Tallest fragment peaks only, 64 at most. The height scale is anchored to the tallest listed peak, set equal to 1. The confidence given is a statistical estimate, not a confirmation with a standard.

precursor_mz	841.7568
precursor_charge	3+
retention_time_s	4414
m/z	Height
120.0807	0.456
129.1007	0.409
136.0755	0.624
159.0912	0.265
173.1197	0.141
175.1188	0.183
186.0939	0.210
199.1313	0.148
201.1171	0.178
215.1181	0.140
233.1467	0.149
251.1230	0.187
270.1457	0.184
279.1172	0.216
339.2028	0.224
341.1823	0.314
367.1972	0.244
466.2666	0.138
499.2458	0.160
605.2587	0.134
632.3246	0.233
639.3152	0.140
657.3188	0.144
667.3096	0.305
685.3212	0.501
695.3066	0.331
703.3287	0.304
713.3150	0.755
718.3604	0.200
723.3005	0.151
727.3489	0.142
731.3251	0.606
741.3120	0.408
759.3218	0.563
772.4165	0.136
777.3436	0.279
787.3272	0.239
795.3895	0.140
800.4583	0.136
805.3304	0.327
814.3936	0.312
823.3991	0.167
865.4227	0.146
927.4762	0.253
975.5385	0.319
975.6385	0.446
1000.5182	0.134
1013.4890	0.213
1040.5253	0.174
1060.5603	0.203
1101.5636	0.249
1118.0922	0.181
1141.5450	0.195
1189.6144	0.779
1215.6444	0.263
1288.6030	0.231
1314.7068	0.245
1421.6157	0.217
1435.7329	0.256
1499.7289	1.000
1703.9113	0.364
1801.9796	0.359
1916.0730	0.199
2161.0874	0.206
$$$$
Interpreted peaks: -
Peptide: not identified

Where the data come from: enzyme=trypsin.